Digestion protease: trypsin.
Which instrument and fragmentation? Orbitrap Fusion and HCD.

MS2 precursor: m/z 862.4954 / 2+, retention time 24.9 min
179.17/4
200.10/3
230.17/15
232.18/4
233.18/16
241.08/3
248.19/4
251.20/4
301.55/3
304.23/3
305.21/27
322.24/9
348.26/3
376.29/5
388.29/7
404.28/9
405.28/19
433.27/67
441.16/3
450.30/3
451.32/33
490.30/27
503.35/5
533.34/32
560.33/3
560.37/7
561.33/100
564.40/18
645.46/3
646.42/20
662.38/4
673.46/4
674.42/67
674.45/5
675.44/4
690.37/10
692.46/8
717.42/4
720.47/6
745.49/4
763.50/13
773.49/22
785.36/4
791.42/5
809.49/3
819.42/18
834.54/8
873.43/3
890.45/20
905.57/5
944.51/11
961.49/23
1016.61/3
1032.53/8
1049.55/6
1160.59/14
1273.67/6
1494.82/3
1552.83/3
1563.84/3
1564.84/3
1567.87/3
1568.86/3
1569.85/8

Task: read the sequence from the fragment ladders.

Converting the precursor at m/z 862.4954 (2+) to neutral mass gives 1722.976 Da.

With water plus a proton (19.018) as the starting point, the y ladder from the C-terminus reads:
y1 451.32: +432.30 = K(+304.21)
y2 564.40: +113.08 = L/I
y3 692.46: +128.06 = Q
y4 763.50: +71.04 = A
y5 834.54: +71.04 = A
y6 905.57: +71.03 = A
Taking the last y ion from MH+ leaves 818.41 = a gap of unknown composition

b fragments, read from the N-terminus, starting with one proton (1.007):
b1 433.27: +432.26 = Q with the terminal +304.21
b2 561.33: +128.06 = Q
b3 690.37: +129.04 = E
b4 819.42: +129.05 = E
b5 890.45: +71.03 = A
b6 961.49: +71.04 = A
b7 1032.53: +71.04 = A
b8 1160.59: +128.06 = Q
b9 1273.67: +113.08 = L/I
Between the last b ion and the whole peptide (MH+ - H2O): 432.30 = K(+304.21)

Answer: the peptide is [+304.2071]-QQEEAAAQLK[+304.2071], with calculated mass 1722.976 Da. The mass differences alone cannot distinguish L from I.

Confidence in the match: 0.99
Assignments:
b2	561.33
b1	433.27
y1	451.32
a2	533.34
whole tag	305.21
b6	961.49
b5	890.45
a1	405.28
b4	819.42
y2	564.40
b8	1160.59
y4	763.50
b3	690.37
b7	1032.53
y5	834.54
y3	692.46
b9	1273.67
a4	791.42
y3-18	674.45
y6	905.57
y4-18	745.49
a3	662.38
y3-17	675.44
y7-18	1016.61
b5-17	873.43
int. AQ	200.10